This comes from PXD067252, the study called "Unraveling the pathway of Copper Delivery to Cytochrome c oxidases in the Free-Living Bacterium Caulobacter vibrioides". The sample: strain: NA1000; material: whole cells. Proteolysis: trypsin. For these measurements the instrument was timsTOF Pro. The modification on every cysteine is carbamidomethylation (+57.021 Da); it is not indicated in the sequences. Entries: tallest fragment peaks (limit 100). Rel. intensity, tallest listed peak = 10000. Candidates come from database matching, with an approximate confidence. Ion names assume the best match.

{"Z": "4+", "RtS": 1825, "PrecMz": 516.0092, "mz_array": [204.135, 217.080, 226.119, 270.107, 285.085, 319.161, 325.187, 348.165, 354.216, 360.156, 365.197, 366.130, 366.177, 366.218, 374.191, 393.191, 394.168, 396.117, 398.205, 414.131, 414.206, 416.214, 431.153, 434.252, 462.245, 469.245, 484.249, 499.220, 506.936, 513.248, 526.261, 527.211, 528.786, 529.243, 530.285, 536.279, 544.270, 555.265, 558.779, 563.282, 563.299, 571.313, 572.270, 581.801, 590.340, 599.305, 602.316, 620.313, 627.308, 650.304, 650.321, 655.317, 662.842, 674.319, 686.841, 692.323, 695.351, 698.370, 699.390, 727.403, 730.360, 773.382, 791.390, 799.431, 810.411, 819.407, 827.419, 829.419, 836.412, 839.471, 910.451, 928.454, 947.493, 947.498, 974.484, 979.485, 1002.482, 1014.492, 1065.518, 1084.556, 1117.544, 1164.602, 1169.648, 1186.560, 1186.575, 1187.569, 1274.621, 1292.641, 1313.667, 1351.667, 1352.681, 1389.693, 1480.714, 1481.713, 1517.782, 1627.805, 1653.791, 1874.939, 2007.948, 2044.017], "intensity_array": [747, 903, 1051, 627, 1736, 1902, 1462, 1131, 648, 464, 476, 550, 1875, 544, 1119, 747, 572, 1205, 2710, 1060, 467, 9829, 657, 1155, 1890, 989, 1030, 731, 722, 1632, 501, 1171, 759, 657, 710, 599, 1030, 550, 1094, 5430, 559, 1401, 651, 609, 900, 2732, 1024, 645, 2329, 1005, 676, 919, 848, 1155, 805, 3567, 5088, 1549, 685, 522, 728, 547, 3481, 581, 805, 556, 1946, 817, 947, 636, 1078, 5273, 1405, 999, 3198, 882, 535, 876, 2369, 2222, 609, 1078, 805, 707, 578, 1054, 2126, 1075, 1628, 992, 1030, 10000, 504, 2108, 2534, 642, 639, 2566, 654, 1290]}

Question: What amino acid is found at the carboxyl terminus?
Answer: Lysine, written K.

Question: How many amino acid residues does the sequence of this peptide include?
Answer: The peptide has 17 residues.

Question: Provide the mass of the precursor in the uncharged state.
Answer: M = (m/z − 1.00728) × 4 = 2060.008 Da.

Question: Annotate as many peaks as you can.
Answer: 204.135 = y2; 319.161 = y3; 416.214 = y4; 563.282 = y5; 692.323 = y6; 791.390 = y7; 928.454 = y8; 1065.518 = y9; 1292.641 = y11; 1389.693 = y12; 695.351 = y12++; 1517.782 = y13; 1874.939 = y16; 431.153 = b3; 398.205 = y4-H2O; 674.319 = y6-H2O; 773.382 = y7-H2O; 910.451 = y8-H2O; 1274.621 = y11-H2O; 686.841 = y12-NH3++; 655.317 = b5-NH3; 979.485 = b8-NH3; 558.779 = b9-NH3++; 627.308 = b10-NH3++; 1352.681 = b11-NH3; 1481.713 = b12-NH3; 1627.805 = b13-H2O; 226.119 = int(PQ); 270.107 = int(PDG); 325.187 = int(PQV); 348.165 = int(HVE-H2O); 354.216 = int(KPQ); 360.156 = int(FPD); 366.177 = int(HVE); 374.191 = int(VHH); 462.245 = int(PQVH); 513.248 = int(HVEF); 599.305 = int(PQVHH); 698.370 = int(PQVHHV)

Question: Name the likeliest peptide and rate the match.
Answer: WDEIKPQVHHVEFPDGK [0.99]

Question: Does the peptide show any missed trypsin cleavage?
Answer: None present.